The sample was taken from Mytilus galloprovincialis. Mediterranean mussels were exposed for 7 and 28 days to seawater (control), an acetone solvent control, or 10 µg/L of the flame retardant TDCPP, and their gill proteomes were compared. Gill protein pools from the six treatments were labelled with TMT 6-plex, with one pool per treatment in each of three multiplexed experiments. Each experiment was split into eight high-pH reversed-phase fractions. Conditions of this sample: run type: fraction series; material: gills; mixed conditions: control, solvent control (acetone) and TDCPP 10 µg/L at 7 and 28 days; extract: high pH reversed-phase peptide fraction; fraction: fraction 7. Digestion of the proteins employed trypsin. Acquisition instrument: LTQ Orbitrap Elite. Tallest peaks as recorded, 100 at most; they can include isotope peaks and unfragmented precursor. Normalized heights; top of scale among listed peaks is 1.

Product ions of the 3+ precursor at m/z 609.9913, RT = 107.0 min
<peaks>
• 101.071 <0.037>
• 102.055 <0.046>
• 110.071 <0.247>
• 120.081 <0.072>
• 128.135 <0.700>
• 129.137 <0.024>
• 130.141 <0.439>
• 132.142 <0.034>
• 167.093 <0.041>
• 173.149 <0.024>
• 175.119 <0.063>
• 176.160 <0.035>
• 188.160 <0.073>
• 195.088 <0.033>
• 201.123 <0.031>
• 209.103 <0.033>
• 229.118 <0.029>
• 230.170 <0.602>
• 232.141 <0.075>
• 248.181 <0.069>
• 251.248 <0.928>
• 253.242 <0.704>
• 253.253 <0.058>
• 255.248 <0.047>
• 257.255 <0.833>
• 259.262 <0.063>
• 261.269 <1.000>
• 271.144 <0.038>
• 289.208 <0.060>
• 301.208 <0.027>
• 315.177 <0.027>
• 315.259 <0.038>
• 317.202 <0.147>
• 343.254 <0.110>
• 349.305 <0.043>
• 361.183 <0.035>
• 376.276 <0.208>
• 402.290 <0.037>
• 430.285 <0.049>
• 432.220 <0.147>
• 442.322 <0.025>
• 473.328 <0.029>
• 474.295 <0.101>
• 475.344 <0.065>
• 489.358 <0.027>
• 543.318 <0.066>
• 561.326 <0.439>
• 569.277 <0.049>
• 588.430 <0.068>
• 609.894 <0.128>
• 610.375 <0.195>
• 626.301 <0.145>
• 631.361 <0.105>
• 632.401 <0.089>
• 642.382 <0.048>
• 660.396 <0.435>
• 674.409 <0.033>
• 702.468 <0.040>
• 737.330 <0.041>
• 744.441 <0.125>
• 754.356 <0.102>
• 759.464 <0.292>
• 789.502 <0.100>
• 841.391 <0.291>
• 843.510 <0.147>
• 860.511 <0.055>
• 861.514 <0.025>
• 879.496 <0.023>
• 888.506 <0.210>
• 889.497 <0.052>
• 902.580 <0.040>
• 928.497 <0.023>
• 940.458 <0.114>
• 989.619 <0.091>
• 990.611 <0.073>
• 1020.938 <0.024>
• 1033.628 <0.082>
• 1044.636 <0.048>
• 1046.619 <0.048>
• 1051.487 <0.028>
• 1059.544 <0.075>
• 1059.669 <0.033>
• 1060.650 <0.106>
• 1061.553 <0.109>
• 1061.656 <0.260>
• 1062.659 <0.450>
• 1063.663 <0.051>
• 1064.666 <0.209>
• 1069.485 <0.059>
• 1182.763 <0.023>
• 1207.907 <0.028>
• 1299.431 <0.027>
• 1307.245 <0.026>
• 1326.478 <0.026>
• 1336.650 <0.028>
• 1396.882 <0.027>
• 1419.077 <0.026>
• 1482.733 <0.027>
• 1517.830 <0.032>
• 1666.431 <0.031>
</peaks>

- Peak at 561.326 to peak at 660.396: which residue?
  The interval measures 99.070 and matches valine (V), residue mass 99.068.

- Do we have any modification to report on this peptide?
  Yes, record a TMT 6/10/11-plex tag on the N-terminus.

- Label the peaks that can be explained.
  128.135: reporter ion
230.170: intact tag
561.326: b_3+
130.141: reporter ion
660.396: b_4+
759.464: b_5+
841.391: y_8+
110.071: imm H
888.506: b_6+
432.220: y_4+
626.301: y_6+
940.458: y_9+
343.254: b_1+
754.356: y_7+
474.295: b_2+
632.401: a_4+
232.141: y_2+
543.318: b_3-H2O+
175.119: y_1+
860.511: a_6+
569.277: y_5+
642.382: b_4-H2O+
102.055: imm E
737.330: y_7-NH3+
315.259: a_1+
101.071: imm Q
361.183: y_3+
1051.487: y_10-H2O+
1336.650: y_13-H2O+
861.514: a_6+ 13C
129.137: reporter ion

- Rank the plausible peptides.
  (+229.16)-LMSVVEVSQGHAEGR
Chance of being right: 99%

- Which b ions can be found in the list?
  b1, b2, b3, b4, b5 and b6.

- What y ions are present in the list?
  y1, y2, y3, y4, y5, y6, y7, y8 and y9.

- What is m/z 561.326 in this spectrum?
  The signal at m/z 561.326 corresponds to b_3+, namely the first 3 residues (LMS), charge 1+.

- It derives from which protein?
  Dynein heavy chain tail domain-containing protein (MGAL_10B090015, A0A8B6D0I8), residues 140 to 154.